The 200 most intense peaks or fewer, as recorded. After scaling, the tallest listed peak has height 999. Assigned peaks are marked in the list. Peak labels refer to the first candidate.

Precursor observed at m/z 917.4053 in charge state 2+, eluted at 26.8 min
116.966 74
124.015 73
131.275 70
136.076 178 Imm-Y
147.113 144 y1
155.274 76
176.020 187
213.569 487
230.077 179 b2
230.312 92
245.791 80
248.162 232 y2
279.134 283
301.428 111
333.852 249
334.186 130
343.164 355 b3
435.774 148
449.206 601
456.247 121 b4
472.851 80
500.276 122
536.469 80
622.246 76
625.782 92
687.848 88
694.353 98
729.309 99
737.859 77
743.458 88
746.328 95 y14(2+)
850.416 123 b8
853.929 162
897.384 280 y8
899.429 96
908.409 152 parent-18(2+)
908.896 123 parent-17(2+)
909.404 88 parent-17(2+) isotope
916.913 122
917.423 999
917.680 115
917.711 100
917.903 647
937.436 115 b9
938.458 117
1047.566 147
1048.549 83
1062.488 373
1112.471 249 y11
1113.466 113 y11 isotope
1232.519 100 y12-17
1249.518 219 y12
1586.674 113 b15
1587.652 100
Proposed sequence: NDLLEHGASPGGC(cam)YDTK
Chance of being right: 99%
Competing matches: none
Chemical formula: C76H116N22O29S | Mass error: -2.1 ppm | Share of listed intensity explained: 31% | Backbone bonds with an ion: 9 of 16 | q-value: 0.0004 | Organism: Danio rerio | Neutral mass: 1832.796 Da

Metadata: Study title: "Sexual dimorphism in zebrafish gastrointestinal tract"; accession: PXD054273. The material is from Danio rerio. The sample: material: gastrointestinal tract. Digested with trypsin. Instrument: Q Exactive HF, HCD.